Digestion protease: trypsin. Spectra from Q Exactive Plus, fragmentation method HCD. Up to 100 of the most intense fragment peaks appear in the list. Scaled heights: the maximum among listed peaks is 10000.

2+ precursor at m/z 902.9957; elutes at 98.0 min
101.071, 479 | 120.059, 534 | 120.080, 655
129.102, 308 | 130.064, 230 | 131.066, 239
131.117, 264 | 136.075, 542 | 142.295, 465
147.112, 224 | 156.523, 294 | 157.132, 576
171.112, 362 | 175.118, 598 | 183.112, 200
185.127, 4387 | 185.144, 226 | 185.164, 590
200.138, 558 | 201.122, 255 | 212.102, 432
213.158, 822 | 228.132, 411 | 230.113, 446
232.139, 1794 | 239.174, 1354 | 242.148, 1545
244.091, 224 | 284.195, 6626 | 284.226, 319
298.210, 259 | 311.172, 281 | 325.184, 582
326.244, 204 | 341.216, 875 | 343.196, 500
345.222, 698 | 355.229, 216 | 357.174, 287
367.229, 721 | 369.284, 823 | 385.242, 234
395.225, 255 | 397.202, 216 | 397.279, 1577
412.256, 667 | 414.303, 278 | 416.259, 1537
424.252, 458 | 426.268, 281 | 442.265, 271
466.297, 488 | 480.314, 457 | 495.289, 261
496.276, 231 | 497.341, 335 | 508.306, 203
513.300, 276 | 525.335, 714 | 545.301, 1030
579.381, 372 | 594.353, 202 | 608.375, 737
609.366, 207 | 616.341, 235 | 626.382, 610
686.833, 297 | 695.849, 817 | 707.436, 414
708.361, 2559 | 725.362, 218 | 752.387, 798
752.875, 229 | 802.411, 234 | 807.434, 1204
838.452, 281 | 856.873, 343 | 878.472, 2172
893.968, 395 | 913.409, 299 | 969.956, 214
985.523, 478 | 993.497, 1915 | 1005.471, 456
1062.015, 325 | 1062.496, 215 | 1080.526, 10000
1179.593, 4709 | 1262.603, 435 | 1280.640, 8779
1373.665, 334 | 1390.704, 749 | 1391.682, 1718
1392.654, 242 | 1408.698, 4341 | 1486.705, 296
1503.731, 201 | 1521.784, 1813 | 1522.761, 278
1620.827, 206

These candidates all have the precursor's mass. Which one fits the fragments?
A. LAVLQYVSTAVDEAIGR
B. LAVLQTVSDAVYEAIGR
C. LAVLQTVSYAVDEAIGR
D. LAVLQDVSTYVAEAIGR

B.

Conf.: 99%
Marked peaks: 101.071 immonium Q, 136.075 immonium Y, 157.132 a2, 171.112 internal AV, 175.118 y1, 183.112 internal TV-H2O, 185.127 b2, 185.164 internal VL-CO, 201.122 internal TV, 212.102 internal QT-H2O, 213.158 internal VL, 230.113 internal QT, 232.139 y2, 242.148 internal LQ, 284.195 b3, 325.184 internal LQT-H2O, 341.216 internal VLQ, 343.196 internal LQT, 345.222 y3, 369.284 a4, 397.279 b4, 412.256 internal AVLQ, 416.259 y4, 442.265 internal VLQT, 497.341 a5, 508.306 b5-NH3, 525.335 b5, 545.301 y5, 608.375 b6-H2O, 626.382 b6, 695.849 y13-H2O²⁺, 707.436 b7-H2O, 708.361 y6, 752.387 y14-H2O²⁺, 752.875 y14-NH3²⁺, 802.411 y15-NH3²⁺, 807.434 y7, 878.472 y8, 993.497 y9, 1080.526 y10, 1179.593 y11, 1280.640 y12, 1391.682 y13-NH3, 1408.698 y13, 1521.784 y14